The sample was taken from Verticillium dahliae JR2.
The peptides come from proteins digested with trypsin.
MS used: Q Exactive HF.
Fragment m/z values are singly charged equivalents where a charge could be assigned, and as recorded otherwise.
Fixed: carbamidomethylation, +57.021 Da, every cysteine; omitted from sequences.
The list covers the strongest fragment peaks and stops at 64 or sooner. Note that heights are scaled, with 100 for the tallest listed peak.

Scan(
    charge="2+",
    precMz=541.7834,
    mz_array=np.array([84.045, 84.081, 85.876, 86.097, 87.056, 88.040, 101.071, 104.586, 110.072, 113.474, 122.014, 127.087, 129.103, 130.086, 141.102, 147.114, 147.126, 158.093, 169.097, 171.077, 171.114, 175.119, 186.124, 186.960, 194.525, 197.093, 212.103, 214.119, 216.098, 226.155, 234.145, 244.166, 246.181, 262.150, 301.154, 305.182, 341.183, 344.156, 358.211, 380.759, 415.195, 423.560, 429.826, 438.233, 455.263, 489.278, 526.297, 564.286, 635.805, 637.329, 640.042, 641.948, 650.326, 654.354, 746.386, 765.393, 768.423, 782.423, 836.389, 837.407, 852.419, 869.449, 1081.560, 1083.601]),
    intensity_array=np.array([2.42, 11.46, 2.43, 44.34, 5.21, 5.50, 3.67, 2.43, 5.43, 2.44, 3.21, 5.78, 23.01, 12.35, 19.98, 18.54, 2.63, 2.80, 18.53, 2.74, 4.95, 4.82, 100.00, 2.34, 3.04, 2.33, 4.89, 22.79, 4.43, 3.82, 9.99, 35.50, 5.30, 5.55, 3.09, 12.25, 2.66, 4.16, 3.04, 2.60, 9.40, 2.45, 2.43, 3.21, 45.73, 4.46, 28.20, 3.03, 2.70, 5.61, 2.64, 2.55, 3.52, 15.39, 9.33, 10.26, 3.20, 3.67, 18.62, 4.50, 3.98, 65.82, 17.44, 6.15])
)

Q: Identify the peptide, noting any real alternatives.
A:
  NVSQQAPNPK: 99%

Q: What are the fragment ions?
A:
a2 186.124
y8 869.449
y4 455.263
y2 244.166
y5 526.297
y1-H2O 129.103
b2 214.119
int(AP-CO) 141.102
y1 147.114
int(AP) 169.097
y6 654.354
y1-NH3 130.086
imm K-NH3 84.081
y7-NH3 765.393
int(SQQA) 415.195
y6-NH3 637.329
a1 87.056
int(PN) 212.103
int(SQ) 216.098
int(SQQ) 344.156
y8-NH3 852.419
y2-H2O 226.155
imm Q 101.071
y7 782.423
y4-NH3 438.233
b3 301.154
y3 358.211
y3-NH3 341.183
imm Q-NH3 84.045
b2-NH3 197.093

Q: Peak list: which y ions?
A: y1, y2, y3, y4, y5, y6, y7 and y8.

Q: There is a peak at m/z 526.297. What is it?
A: Assignment for m/z 526.297: y5, i.e. the last 5 residues (APNPK), charge 1+.

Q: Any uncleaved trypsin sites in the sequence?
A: None were missed.

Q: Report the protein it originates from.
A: Carbamoyl phosphate synthase arginine-specific large chain, mitochondrial (BJF96_g2060, A0AA45APW2), residues 66 to 75; it is shared, with other genes numbering 1.